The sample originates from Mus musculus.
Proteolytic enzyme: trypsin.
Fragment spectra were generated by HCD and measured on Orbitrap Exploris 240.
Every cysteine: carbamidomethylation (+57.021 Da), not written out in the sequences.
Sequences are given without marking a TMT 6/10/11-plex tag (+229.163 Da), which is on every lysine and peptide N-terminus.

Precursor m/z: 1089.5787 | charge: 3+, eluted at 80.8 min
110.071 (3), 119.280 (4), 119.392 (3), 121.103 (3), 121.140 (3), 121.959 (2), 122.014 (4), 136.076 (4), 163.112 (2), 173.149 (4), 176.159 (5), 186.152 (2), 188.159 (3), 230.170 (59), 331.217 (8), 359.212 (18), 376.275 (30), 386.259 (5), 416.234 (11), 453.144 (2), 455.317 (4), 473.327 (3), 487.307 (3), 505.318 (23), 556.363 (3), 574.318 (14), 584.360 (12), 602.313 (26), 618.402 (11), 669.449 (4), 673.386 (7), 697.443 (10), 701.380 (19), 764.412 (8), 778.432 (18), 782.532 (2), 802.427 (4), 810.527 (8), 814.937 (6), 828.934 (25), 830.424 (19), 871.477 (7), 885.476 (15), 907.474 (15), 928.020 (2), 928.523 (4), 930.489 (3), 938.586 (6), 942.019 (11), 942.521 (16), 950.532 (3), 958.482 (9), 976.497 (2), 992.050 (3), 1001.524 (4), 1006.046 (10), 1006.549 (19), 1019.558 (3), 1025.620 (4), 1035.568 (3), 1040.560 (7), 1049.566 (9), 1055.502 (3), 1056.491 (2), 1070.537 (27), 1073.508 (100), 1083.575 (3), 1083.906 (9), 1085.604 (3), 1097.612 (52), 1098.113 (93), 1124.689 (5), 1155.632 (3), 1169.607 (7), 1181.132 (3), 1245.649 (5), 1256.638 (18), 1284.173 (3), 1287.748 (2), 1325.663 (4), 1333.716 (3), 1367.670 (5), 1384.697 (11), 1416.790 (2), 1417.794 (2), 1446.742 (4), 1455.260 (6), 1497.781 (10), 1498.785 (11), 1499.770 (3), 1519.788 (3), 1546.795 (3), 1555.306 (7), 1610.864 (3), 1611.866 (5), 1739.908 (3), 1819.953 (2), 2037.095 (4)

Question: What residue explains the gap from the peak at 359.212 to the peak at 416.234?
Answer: The gap equals 57.022 and corresponds to glycine (G), which has a residue mass of 57.021.

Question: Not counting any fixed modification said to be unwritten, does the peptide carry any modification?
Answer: No, nothing to report.

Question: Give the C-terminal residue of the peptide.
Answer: Lysine (K)

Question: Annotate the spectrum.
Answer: immonium Y = 136.076, tag ion = 230.170, a1 = 331.217, b1 = 359.212, y1 = 376.275, b2 = 416.234, int YEC = 453.144, int PK = 455.317, y2-H2O = 487.307, y2 = 505.318, a3 = 574.318, int PKE = 584.360, b3 = 602.313, y3 = 618.402, a4 = 673.386, int PKEI = 697.443, b4 = 701.380, b9++ = 764.412, y4 = 778.432, a5 = 802.427, int PKEIL = 810.527, b10++ = 828.934, b5 = 830.424, b11++ = 885.476, y5 = 907.474, a6 = 930.489, int PKEILQ = 938.586, b12++ = 942.019, b12++ 13C = 942.521, b6 = 958.482, b13++ = 1006.046, b13++ 13C = 1006.549, b14-H2O++ = 1040.560, b14++ = 1049.566, b7-H2O = 1055.502, b7-NH3 = 1056.491, y6 = 1070.537, b7 = 1073.508, precursor-H2O+++ = 1083.575, precursor-NH3+++ = 1083.906, y14++ = 1097.612, y14++ 13C = 1098.113, y7 = 1169.607, y8 = 1256.638, y9-NH3 = 1367.670, y9 = 1384.697, y10 = 1497.781, y10 13C = 1498.785, y11 = 1610.864, y11 13C = 1611.866, y12 = 1739.908

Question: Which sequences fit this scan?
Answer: EGWVEQDPKEILQSVYECIEK
Match confidence: 0.99

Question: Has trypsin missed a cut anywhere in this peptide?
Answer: 1 altogether: after K9.

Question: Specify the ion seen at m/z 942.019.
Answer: That's b12++ at m/z 942.019, in other words the first 12 residues (EGWVEQDPKEIL), charge 2+.